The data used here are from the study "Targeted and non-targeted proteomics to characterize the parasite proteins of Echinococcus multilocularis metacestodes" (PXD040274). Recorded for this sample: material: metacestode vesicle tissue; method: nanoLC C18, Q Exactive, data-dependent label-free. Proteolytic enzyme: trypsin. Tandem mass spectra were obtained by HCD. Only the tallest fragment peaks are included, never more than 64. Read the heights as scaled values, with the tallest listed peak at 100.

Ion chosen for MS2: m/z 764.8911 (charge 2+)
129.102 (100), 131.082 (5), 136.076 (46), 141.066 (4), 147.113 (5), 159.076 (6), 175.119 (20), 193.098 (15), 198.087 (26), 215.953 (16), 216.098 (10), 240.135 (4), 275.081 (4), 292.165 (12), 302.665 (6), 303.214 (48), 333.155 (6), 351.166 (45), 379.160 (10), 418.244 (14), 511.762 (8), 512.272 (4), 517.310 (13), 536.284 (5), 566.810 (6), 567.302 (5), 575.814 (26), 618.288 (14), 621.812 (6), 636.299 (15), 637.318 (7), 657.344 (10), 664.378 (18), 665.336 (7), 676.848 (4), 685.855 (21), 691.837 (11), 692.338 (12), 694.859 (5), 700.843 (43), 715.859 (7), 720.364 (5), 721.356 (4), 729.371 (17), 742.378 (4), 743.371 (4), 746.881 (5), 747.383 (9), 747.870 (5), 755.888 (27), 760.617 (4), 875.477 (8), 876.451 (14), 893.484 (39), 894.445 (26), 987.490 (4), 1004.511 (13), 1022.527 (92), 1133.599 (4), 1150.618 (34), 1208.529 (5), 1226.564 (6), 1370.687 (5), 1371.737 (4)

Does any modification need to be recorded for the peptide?
Negative.

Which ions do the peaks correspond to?
147.113  y1
303.214  y2
418.244  y3
517.310  y4
664.378  y5
893.484  y7
1022.527  y8
511.762  y8 2+
1150.618  y9
575.814  y9 2+
657.344  y10 2+
685.855  y11 2+
729.371  y12 2+
159.076  b2
216.098  b3
379.160  b4
636.299  b6
1226.564  b11
691.837  b12 2+
129.102  y1-H2O
875.477  y7-H2O
876.451  y7-NH3
1004.511  y8-H2O
1133.599  y9-NH3
566.810  y9-H2O 2+
567.302  y9-NH3 2+
676.848  y11-H2O 2+
720.364  y12-H2O 2+
141.066  b2-H2O
198.087  b3-H2O
618.288  b6-H2O
131.082  a2
351.166  a4
755.888  prec-H2O 2+
292.165  int YK
136.076  imm Y
692.338  b12 2+ M+1

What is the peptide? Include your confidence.
ASGYKEQTFVDRK, 0.99

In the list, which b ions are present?
b2, b3, b4, b6, b11 and b12.

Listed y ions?
y1, y2, y3, y4, y5, y7, y8, y9, y10, y11 and y12.

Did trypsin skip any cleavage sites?
2 found, after K5 and R12.

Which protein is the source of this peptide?
alpha-L-fucosidase (A0A068Y6A2), residues 190 to 202.